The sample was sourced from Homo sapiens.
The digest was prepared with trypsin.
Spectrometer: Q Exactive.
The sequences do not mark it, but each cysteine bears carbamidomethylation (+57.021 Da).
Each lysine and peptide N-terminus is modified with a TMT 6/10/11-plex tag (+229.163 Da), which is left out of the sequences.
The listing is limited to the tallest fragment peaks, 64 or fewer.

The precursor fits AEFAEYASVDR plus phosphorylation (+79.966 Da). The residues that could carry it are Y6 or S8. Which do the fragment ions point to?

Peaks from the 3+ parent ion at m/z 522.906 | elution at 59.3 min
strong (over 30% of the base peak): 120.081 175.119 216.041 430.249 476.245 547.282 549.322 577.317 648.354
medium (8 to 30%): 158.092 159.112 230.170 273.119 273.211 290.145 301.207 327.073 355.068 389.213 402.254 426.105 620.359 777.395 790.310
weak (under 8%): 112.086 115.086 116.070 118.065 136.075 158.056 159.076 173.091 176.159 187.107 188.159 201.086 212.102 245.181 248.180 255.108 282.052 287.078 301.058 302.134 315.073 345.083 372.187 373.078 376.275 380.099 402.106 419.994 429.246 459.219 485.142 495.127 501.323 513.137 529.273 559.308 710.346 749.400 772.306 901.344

Checked against y4 at 476.245 and y5 at 547.282: Y6 fits, no fit for S8. The position is Y6, as in AEFAEY[Phospho]ASVDR.

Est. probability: 99%
Assignments: 430.249 is b2, 216.041 is immonium Y(ph), 577.317 is b3, 175.119 is y1, 476.245 is y4, 648.354 is b4, 547.282 is y5, 120.081 is immonium F, 549.322 is a3, 355.068 is int(EY[Phospho]-H2O), 301.207 is b1, 402.254 is a2, 230.170 is whole tag, 777.395 is b5, 290.145 is y2, 790.310 is y6, 273.119 is y2-NH3, 273.211 is a1, 389.213 is y3, 159.112 is int(SV-CO), 620.359 is a4, 158.092 is y1-NH3, 749.400 is a5, 901.344 is y7-H2O, 287.078 is int(Y[Phospho]A-CO), 112.086 is immonium R-NH3, 187.107 is int(SV), 201.086 is int(AE), 136.075 is immonium Y, 345.083 is int(EY[Phospho]-CO), 315.073 is int(Y[Phospho]A), 373.078 is int(EY[Phospho]), 302.134 is int(SVD), 459.219 is y4-NH3, 173.091 is int(AE-CO), 772.306 is y6-H2O, 402.106 is int(Y[Phospho]AS), 372.187 is y3-NH3, 529.273 is y5-H2O, 159.076 is int(AS), 559.308 is b3-H2O